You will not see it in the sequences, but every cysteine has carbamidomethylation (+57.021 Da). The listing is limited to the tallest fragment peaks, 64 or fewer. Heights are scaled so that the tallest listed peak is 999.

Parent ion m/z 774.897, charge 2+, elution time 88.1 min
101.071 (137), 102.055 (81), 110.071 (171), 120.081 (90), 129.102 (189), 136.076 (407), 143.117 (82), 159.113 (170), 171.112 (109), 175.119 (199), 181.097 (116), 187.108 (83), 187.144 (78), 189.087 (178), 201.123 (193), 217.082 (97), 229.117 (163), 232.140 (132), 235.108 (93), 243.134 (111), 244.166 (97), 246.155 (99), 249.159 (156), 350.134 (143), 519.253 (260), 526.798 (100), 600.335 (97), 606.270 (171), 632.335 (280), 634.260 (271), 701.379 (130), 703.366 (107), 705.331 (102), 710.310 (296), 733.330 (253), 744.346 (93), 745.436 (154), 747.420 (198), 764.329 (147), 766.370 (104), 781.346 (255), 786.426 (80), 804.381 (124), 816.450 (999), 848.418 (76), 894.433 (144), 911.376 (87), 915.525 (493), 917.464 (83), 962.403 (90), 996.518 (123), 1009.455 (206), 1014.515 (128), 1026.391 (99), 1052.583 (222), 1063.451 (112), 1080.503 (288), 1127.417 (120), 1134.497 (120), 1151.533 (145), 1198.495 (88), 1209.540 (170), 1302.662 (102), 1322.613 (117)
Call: YADFHVALLGTEGR - confident
Mods: none
Explained intensity: 45%
Cleavages seen: 9 of 13
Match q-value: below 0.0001
Peaks accounted for: y8 = 816.450 | y9 = 915.525 | Imm-Y = 136.076 | y6 = 632.335 | b5 = 634.260 | y5 = 519.253 | b6 = 733.330 | y10 = 1052.583 | y1 = 175.119 | Imm-H = 110.071 | a5 = 606.270 | b3 = 350.134 | y2 = 232.140 | int. VA = 171.112 | a6 = 705.331 | y10²⁺ = 526.798 | y11²⁺ = 600.335 | b2 = 235.108 | Imm-F = 120.081 | int. VA-CO = 143.117 | Imm-E = 102.055
Apparently also in the isolation window: EVLEADLAGEYDAR (2+, m/z 775.87): b2 = 229.117 | y2 = 246.155 | y6 = 710.310 | y7 = 781.346 | y8 = 894.433 | y9 = 1009.455 | y10 = 1080.503 | y11 = 1209.540 | y12 = 1322.613

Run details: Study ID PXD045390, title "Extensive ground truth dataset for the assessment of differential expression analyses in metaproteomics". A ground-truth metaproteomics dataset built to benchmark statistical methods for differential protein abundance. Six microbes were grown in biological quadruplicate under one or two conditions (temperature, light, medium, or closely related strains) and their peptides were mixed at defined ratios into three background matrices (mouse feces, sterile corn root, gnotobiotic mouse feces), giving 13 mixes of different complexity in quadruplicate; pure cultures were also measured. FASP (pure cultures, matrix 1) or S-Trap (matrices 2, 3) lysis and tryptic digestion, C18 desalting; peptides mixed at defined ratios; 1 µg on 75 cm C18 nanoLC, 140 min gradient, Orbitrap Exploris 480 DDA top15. The proteins underwent trypsin digestion. Tandem mass spectra were obtained on Orbitrap Exploris 480 by means of HCD fragmentation.